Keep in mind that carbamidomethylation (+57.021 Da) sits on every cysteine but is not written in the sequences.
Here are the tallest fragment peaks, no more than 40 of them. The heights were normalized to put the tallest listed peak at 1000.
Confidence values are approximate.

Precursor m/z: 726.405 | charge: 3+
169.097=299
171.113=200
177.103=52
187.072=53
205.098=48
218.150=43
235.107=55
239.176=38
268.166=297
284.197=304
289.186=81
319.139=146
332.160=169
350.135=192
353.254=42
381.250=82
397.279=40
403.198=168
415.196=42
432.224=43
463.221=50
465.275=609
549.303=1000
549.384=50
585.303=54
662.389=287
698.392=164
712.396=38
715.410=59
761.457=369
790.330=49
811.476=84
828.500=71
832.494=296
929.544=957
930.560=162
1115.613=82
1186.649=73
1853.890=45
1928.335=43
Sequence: AVILNGFLYADAPAVIPYAAK [secure, 99%]
Modified residues: none; Chemical formula: C105H161N23O27; Theoretical neutral mass: 2176.1932 Da; Bonds covered: 14 of 20; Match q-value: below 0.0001; Protein's organism: Bacillus subtilis
Fragment assignments: 549.303 y5, 929.544 y9, 465.275 y9^2+, 761.457 y7, 284.197 b3, 169.097 int AP, 268.166 int PAV, 832.494 y8, 662.389 y6, 171.113 b2, 350.135 int YAD, 332.160 int PYA, 403.198 int PYAA, 698.392 b7-NH3, 319.139 int NGF, 811.476 b8-NH3, 1115.613 y11, 381.250 int PAVI, 289.186 y3, 1186.649 y12, 828.500 b8, 715.410 b7, 235.107 int YA, 187.072 int AD, 177.103 int GF-CO, 463.221 int LYAD, 205.098 int GF, 432.224 int LNGF, 218.150 y2, 397.279 b4

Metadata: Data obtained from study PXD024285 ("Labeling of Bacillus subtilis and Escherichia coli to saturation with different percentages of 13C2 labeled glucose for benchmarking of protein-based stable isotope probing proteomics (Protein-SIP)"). The study's record names Escherichia coli and Bacillus subtilis subsp. subtilis 6051-HGW. The sample: strain: ATCC 6051; material: cells; medium: Bacillus minimal medium with glucose; treatment: glucose-2-13C labeling; dose: 0% 13C2 glucose (natural abundance). Protein digestion was performed with trypsin. Instrument: Q Exactive Plus; fragmentation: HCD.